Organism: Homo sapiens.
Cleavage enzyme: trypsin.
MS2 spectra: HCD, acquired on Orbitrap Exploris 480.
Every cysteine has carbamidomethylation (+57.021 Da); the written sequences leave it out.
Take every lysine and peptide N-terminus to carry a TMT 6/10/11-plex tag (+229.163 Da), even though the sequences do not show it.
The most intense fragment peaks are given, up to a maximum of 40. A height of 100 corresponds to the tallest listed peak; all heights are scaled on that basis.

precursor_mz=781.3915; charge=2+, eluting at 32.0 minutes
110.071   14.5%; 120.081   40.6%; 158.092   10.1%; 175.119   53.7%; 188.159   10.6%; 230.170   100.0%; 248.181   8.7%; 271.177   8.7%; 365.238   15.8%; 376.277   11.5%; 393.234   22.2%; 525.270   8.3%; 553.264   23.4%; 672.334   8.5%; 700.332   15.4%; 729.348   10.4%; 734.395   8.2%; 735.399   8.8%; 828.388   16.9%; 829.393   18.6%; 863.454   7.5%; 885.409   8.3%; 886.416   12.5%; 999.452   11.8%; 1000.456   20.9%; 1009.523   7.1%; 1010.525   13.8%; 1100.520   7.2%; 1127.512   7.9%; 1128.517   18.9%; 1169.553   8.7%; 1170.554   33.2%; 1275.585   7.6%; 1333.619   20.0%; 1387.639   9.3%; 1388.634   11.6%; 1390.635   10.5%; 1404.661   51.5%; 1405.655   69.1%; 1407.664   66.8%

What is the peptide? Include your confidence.
YCFQGNQFLR
ID confidence: 99%

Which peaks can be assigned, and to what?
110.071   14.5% unknown; 120.081   40.6% immonium F; 158.092   10.1% y1-NH3; 175.119   53.7% y1; 188.159   10.6% unknown; 230.170   100.0% whole tag; 248.181   8.7% unknown; 271.177   8.7% y2-NH3; 365.238   15.8% a1; 376.277   11.5% unknown; 393.234   22.2% b1; 525.270   8.3% a2; 553.264   23.4% b2; 672.334   8.5% a3; 700.332   15.4% b3; 729.348   10.4% unknown; 734.395   8.2% y6; 735.399   8.8% unknown; 828.388   16.9% b4; 829.393   18.6% unknown; 863.454   7.5% unknown; 885.409   8.3% b5; 886.416   12.5% unknown; 999.452   11.8% b6; 1000.456   20.9% unknown; 1009.523   7.1% y8; 1010.525   13.8% unknown; 1100.520   7.2% unknown; 1127.512   7.9% b7; 1128.517   18.9% unknown; 1169.553   8.7% y9; 1170.554   33.2% unknown; 1275.585   7.6% unknown; 1333.619   20.0% unknown; 1387.639   9.3% unknown; 1388.634   11.6% unknown; 1390.635   10.5% unknown; 1404.661   51.5% unknown; 1405.655   69.1% unknown; 1407.664   66.8% unknown

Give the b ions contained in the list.
b1, b2, b3, b4, b5, b6 and b7.

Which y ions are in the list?
y1, y6, y8 and y9.

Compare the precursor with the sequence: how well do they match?
Theory gives m/z 781.3928; the error is then -1.6 ppm.